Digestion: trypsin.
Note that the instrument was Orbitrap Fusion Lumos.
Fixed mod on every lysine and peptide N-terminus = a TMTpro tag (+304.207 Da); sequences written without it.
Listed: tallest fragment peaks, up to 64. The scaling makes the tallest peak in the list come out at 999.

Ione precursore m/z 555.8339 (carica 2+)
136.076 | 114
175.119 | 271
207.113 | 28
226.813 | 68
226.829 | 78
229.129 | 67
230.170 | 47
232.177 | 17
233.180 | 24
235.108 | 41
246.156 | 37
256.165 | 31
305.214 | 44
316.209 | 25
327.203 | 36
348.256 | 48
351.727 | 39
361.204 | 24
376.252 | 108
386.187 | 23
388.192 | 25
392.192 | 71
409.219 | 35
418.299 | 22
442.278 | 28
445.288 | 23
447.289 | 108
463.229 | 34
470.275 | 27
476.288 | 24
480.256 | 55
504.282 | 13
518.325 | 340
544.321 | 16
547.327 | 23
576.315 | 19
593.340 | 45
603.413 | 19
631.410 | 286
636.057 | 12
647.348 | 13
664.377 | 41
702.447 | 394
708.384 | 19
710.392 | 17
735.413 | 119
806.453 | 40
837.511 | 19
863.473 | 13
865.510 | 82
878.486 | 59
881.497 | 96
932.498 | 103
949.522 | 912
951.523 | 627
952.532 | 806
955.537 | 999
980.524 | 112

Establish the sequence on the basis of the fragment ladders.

Charge 2+ and m/z 555.8339 put the neutral mass of the precursor at 1109.653 Da.

y series, reading in from the C-terminus, initial value water plus a proton (19.018):
y1 175.119: +156.101 = R
y2 246.156: +71.037 = A
y3 409.219: +163.063 = Y
y4 480.256: +71.037 = A
y5 593.340: +113.084 = L/I
y6 664.377: +71.037 = A
y7 735.413: +71.036 = A
How far from the last y ion to MH+? 375.25 = A with the terminal +304.21

Reading the b ions from the N-terminus, with a proton (1.007) as the start:
b1 376.252: +375.245 = A with the terminal +304.21
b2 447.289: +71.037 = A
b3 518.325: +71.036 = A
b4 631.410: +113.085 = L/I
b5 702.447: +71.037 = A
b6 865.510: +163.063 = Y
From: last b ion; to: whole peptide (MH+ - H2O); difference: 227.14 = possibly A + R, or L/I + N, or Q + V

AAAIAYAR, calculated mass 1109.652 Da, is the peptide that was matched. Caveat: nothing in these steps tells L from I.

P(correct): 0.99
Ion assignments:
immonium Y 136.076
y1 175.119
y2-NH3 229.129
y2 246.156
internal AAI 256.165
whole tag 305.214
internal AAIA 327.203
a1 348.256
b1 376.252
y3-NH3 392.192
y3 409.219
b2 447.289
y4-NH3 463.229
y4 480.256
b3 518.325
y5-NH3 576.315
y5 593.340
a4 603.413
b4 631.410
y6-NH3 647.348
y6 664.377
b5 702.447
y7 735.413
a6 837.511
b6 865.510